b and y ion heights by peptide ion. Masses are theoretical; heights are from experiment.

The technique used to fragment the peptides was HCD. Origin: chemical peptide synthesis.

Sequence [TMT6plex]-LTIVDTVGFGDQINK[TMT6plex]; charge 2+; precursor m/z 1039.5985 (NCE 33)
> 343.25 <81> [b1]
> 376.28 <62> [y1]
> 444.30 <86> [b2]
> 490.32 <72> [y2]
> 557.39 <81> [b3]
> 603.40 <22> [y3]
> 656.45 <58> [b4]
> 731.46 <70> [y4]
> 771.48 <100> [b5]
> 846.49 <8> [y5]
> 872.53 <37> [b6]
> 903.51 <31> [y6]
> 971.60 <31> [b7]
> 1028.62 <19> [b8]
> 1050.58 <14> [y7]
> 1107.60 <54> [y8]
> 1175.69 <8> [b9]
> 1206.67 <14> [y9]
> 1232.71 <2> [b10]
> 1307.72 <23> [y10]
> 1347.74 <14> [b11]
> 1422.74 <15> [y11]
> 1475.79 <5> [b12]
> 1521.81 <11> [y12]
> 1588.88 <3> [b13]
> 1634.90 <2> [y13]
> 1702.92 <2> [b14]
> 1735.94 <3> [y14]

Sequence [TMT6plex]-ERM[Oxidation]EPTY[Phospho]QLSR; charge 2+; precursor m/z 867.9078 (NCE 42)
> 175.12 <100> [y1]
> 262.15 <45> [y2]
> 359.21 <43> [b1]
> 375.24 <19> [y3]
> 503.29 <6> [y4]
> 515.31 <36> [b2]
> 746.32 <18> [y5]
> 944.42 <55> [y7]
> 1073.47 <11> [y8]

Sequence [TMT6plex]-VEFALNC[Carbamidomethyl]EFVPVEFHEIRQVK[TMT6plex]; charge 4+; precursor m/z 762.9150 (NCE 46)
> 329.24 <17> [b1]
> 376.28 <21> [y1]
> 436.80 <8> [y5^2+]
> 458.28 <45> [b2]
> 475.34 <6> [y2]
> 501.32 <3> [y6^2+]
> 569.85 <5> [y7^2+]
> 603.40 <8> [y3]
> 605.35 <58> [b3]
> 643.38 <10> [y8^2+]
> 676.39 <100> [b4]
> 707.90 <10> [y9^2+]
> 757.44 <6> [y10^2+]
> 759.50 <2> [y4]
> 789.47 <39> [b5]
> 805.96 <23> [y11^2+]
> 872.59 <5> [y5]
> 903.51 <18> [b6]
> 1001.63 <2> [y6]
> 1063.54 <3> [b7]
> 1138.69 <2> [y7]
> 1192.59 <4> [b8]
> 1285.76 <2> [y8]
> 1414.80 <1> [y9]

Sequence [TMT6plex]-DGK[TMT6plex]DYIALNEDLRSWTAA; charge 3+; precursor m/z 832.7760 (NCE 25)
> 437.76 <57> [b4^2+]
> 575.83 <29> [b6^2+]
> 611.35 <29> [b7^2+]
> 667.89 <14> [b8^2+]
> 804.44 <57> [y7]
> 846.95 <100> [b11^2+]

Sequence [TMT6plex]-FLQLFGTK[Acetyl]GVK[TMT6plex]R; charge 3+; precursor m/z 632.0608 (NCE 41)
> 175.12 <39> [y1]
> 344.74 <7> [y4^2+]
> 377.24 <76> [b1]
> 480.31 <6> [y6^2+]
> 490.32 <54> [b2]
> 508.82 <9> [y7^2+]
> 582.36 <20> [y8^2+]
> 618.38 <100> [b3]
> 638.90 <9> [y9^2+]
> 688.47 <11> [y4]
> 702.93 <25> [y10^2+]
> 731.47 <50> [b4]
> 759.47 <39> [y11^2+]
> 860.53 <27> [b11^2+]
> 878.53 <15> [b5]
> 935.56 <13> [b6]
> 1016.64 <28> [y7]
> 1036.60 <8> [b7]
> 1163.71 <33> [y8]
> 1276.79 <15> [y9]

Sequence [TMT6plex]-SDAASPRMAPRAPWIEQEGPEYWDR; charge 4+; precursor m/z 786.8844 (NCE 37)
> 175.12 <100> [y1]
> 290.15 <10> [y2]
> 317.20 <5> [b1]
> 432.23 <55> [b2]
> 457.25 <25> [b11^3+]
> 457.75 <20> [b7^2+]
> 476.23 <10> [y3]
> 503.27 <20> [b3]
> 558.79 <15> [b9^2+]
> 574.30 <25> [b4]
> 575.30 <10> [b14^3+]
> 613.00 <10> [b15^3+]
> 639.29 <40> [y4]
> 656.01 <25> [b16^3+]
> 661.34 <25> [b5]
> 685.36 <5> [b11^2+]
> 698.70 <10> [b17^3+]
> 741.71 <25> [b18^3+]
> 760.72 <20> [b19^3+]
> 828.73 <10> [y20^3+]
> 836.08 <45> [b21^3+]
> 865.38 <15> [y6]
> 881.42 <10> [y22^3+]
> 890.44 <10> [b22^3+]
> 905.10 <30> [y23^3+]
> 922.41 <45> [y7]
> 943.45 <5> [y24^3+]
> 990.81 <25> [b24^3+]
> 1050.50 <5> [y17^2+]
> 1051.45 <15> [y8]
> 1116.02 <5> [y18^2+]
> 1179.51 <10> [y9]
> 1308.55 <10> [y10]

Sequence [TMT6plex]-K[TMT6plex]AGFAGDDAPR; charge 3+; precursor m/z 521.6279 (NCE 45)
> 175.12 <44> [y1]
> 272.17 <19> [y2]
> 294.22 <10> [b1^2+]
> 329.74 <6> [b2^2+]
> 343.21 <100> [y3]
> 358.25 <19> [b3^2+]
> 431.78 <15> [b4^2+]
> 458.24 <32> [y4]
> 467.30 <9> [b5^2+]
> 495.81 <8> [b6^2+]
> 553.32 <30> [b7^2+]
> 573.26 <2> [y5]
> 587.43 <3> [b1]
> 610.84 <65> [b8^2+]
> 630.28 <7> [y6]
> 646.36 <3> [b9^2+]
> 658.47 <1> [b2]
> 694.88 <2> [b10^2+]
> 701.32 <6> [y7]
> 715.49 <2> [b3]
> 848.39 <2> [y8]
> 862.56 <2> [b4]
> 905.41 <5> [y9]
> 976.45 <7> [y10]

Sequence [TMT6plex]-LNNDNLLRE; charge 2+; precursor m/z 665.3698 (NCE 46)
> 148.06 <5> [y1]
> 304.16 <23> [y2]
> 343.25 <55> [b1]
> 417.25 <12> [y3]
> 457.30 <39> [b2]
> 530.33 <9> [y4]
> 571.34 <31> [b3]
> 644.37 <48> [y5]
> 686.37 <100> [b4]
> 759.40 <5> [y6]
> 800.41 <71> [b5]
> 873.44 <3> [y7]
> 913.49 <9> [b6]
> 987.49 <3> [y8]

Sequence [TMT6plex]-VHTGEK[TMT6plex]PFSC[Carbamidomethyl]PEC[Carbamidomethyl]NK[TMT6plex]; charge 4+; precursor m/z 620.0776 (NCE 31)
> 233.65 <2> [b2^2+]
> 284.18 <3> [b3^2+]
> 312.69 <3> [b4^2+]
> 325.68 <14> [y3^2+]
> 329.24 <8> [b1]
> 370.89 <16> [b6^3+]
> 376.28 <28> [y1]
> 377.21 <7> [b5^2+]
> 390.20 <1> [y4^2+]
> 403.24 <6> [b7^3+]
> 438.73 <72> [y5^2+]
> 452.27 <19> [b8^3+]
> 466.30 <11> [b2]
> 481.28 <13> [b9^3+]
> 490.32 <54> [y2]
> 518.74 <6> [y6^2+]
> 534.62 <25> [b10^3+]
> 555.84 <85> [b6^2+]
> 566.97 <2> [b11^3+]
> 609.99 <23> [b12^3+]
> 624.37 <1> [b4]
> 650.35 <100> [y3]
> 663.33 <3> [b13^3+]
> 677.90 <22> [b8^2+]
> 684.32 <3> [y9^2+]
> 721.41 <31> [b9^2+]
> 753.41 <5> [b5]
> 779.39 <20> [y4]
> 801.43 <75> [b10^2+]
> 849.96 <2> [b11^2+]
> 862.95 <1> [y10^2+]
> 876.44 <46> [y5]
> 914.48 <24> [b12^2+]
> 955.98 <1> [y12^2+]
> 994.49 <2> [b13^2+]
> 1036.48 <2> [y6]
> 1123.51 <2> [y7]

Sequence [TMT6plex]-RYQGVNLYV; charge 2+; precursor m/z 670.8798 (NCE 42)
> 118.09 <3> [y1]
> 281.15 <11> [y2]
> 367.71 <12> [b4^2+]
> 386.27 <6> [b1]
> 417.25 <12> [b5^2+]
> 474.27 <100> [b6^2+]
> 530.81 <7> [b7^2+]
> 549.33 <4> [b2]
> 612.34 <3> [b8^2+]
> 677.39 <2> [b3]
> 734.41 <7> [b4]
> 833.48 <8> [b5]
> 947.53 <36> [b6]
> 1060.61 <3> [b7]